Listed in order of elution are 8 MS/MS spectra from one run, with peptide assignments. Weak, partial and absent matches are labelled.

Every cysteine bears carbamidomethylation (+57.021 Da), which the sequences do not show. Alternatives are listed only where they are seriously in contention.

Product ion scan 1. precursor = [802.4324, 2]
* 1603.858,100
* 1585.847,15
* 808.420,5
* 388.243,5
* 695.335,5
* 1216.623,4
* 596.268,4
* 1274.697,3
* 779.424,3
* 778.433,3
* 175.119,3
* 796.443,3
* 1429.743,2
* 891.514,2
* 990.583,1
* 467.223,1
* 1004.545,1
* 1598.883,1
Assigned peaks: y(1)+ (175.119); b(7)-H2O+ (778.433); b(7)+ (796.443); y(7)+ (808.420); y(9)+ (1004.545); b(13)+ (1429.743); prec+ (1603.858)
Sequence: NEIRSVPFVDSKGR (confidence 0.60)

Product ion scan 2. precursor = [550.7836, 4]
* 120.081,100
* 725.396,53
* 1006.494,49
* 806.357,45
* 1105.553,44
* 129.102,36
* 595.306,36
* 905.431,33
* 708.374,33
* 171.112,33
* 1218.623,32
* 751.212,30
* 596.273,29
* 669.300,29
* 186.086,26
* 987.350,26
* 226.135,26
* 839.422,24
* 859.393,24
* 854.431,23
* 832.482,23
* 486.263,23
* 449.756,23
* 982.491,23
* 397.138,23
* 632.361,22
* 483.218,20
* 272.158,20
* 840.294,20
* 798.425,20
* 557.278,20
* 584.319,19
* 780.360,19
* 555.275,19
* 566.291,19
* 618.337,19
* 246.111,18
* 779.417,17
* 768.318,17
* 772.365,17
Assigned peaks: F immonium (120.081); y(1)-H2O+ (129.102); b(3)+ (246.111); y(6)+ (669.300); b(8)-H2O+ (708.374); y(7)+ (806.357); b(10)+ (854.431); y(8)+ (905.431); b(11)+ (982.491); y(10)+ (1105.553); y(11)+ (1218.623)
Sequence: SGTGPKPTAGQLVTVHCTGFGK (confidence 0.90)

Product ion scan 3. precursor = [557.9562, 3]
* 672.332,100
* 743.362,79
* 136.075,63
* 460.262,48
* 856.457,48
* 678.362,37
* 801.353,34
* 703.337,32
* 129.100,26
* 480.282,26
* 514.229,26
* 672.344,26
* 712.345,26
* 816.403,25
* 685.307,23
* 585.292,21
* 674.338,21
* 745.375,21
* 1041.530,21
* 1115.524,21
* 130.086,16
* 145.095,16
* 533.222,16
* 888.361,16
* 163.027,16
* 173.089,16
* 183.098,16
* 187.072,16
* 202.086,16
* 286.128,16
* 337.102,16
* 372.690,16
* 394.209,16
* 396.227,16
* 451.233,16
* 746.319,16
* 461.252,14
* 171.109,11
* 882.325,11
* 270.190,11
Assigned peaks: a(2)+ (145.095); b(2)+ (173.089); b(6)+ (533.222); y(6)+ (672.332); b(8)-H2O+ (685.307); b(8)+ (703.337); y(7)+ (743.362); b(9)+ (816.403); y(8)+ (856.457)
Sequence: TASSEGVALIAPDTSPR (confidence 0.90)

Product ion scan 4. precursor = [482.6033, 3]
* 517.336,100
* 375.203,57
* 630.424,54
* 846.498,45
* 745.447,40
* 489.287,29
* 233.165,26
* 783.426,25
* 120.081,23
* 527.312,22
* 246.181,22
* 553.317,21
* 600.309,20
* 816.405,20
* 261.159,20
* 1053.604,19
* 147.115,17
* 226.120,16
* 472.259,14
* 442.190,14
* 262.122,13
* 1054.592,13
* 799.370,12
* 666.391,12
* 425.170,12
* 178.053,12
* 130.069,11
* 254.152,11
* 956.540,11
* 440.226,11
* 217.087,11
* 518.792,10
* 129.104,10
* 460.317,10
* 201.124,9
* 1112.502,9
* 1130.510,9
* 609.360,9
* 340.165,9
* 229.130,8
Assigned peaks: F immonium (120.081); y(1)-H2O+ (129.104); y(1)+ (147.115); int(PQ) (226.120); a(2)+ (233.165); y(2)+ (246.181); b(2)+ (261.159); int(NPQ) (340.165); b(3)+ (375.203); y(4)+ (460.317); b(4)+ (472.259); y(5)+ (517.336); b(5)+ (600.309); y(6)+ (630.424); y(7)+ (745.447); b(7)-NH3+ (799.370); b(7)+ (816.405); y(8)+ (846.498); y(9)-H2O+ (956.540); y(10)-H2O+ (1053.604); y(10)-NH3+ (1054.592)
Sequence: IFNPQTDLGTLVK (confidence 0.99)

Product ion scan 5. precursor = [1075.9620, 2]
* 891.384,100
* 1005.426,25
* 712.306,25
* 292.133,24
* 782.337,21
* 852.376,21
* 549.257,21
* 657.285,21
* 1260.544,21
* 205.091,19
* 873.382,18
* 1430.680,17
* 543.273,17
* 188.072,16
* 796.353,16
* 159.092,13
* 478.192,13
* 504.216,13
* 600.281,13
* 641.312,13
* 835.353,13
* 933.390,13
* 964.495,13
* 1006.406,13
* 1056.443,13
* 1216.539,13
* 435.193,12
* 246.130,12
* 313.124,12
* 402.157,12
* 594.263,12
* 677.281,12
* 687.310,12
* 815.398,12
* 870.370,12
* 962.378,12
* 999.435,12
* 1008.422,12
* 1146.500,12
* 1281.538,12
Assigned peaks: W immonium (159.092); y(2)+ (292.133); y(4)+ (478.192); b(5)+ (712.306); b(7)-H2O+ (852.376); b(7)+ (870.370); y(9)-H2O+ (873.382); y(9)+ (891.384); b(8)-H2O+ (999.435); y(10)+ (1005.426); b(9)+ (1146.500); b(10)+ (1260.544); y(12)+ (1281.538)
Sequence: TFWNYSAFENPTSGAEGSW (confidence 0.90)

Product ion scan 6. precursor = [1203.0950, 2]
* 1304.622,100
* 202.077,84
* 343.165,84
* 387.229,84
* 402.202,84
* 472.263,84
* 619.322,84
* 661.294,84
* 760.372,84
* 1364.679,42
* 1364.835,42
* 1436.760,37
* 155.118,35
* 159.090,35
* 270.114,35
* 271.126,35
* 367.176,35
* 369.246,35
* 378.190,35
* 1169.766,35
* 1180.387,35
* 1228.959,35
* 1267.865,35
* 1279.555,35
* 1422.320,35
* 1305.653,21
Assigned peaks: b(4)+ (402.202); y(6)+ (619.322); b(6)+ (661.294); b(7)+ (760.372)
Sequence: NSSLVCVPLMADSADLIIAGACK (confidence 0.60)

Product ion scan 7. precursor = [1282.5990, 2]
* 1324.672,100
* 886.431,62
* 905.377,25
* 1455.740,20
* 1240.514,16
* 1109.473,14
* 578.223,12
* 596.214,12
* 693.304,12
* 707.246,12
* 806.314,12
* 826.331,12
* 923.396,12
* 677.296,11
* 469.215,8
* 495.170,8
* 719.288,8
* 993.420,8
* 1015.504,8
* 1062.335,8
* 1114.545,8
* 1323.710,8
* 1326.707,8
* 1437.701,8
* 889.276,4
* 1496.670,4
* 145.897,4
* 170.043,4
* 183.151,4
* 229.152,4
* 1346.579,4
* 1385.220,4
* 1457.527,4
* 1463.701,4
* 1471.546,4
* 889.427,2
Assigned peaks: int(ESDY) (495.170); b(5)+ (596.214); b(6)-H2O+ (707.246); b(7)-H2O+ (806.314); y(7)+ (886.431); b(8)-H2O+ (905.377); b(8)+ (923.396); b(9)+ (1109.473); y(9)+ (1114.545); b(10)+ (1240.514); y(11)+ (1324.672); y(12)-H2O+ (1437.701); y(12)+ (1455.740)
Sequence: TESDYEVVWMPIVEPPWTEEK (confidence 0.90)

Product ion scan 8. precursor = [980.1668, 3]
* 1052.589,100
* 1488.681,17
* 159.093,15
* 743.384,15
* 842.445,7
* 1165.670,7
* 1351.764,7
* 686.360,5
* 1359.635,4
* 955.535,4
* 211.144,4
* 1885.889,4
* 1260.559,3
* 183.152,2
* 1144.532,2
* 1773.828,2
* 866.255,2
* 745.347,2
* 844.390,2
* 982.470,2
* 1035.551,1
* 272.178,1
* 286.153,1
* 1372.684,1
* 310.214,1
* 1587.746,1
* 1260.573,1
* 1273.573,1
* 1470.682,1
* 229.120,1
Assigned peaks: W immonium (159.093); int(LP) (211.144); int(VE) (229.120); y(4)-H2O++ (286.153); int(PLV) (310.214); y(5)+ (686.360); y(6)+ (743.384); y(7)+ (842.445); y(8)+ (955.535); b(9)+ (982.470); y(9)-NH3+ (1035.551); y(9)+ (1052.589); y(10)+ (1165.670); b(11)+ (1260.559); y(11)+ (1351.764); b(12)+ (1359.635); b(13)-H2O+ (1470.682); b(13)+ (1488.681); b(14)+ (1587.746); b(15)+ (1773.828)
Sequence: TNSGWVVHTYDVEVWLPLVGPWEVR (confidence 0.90)

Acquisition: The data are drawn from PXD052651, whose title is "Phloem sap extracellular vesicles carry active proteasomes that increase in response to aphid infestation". The sample comes from Cucumis melo var. momordica. Conditions of this sample: material: phloem sap extracellular vesicles. The digest was prepared with trypsin. Mass spectrometer: TripleTOF 5600.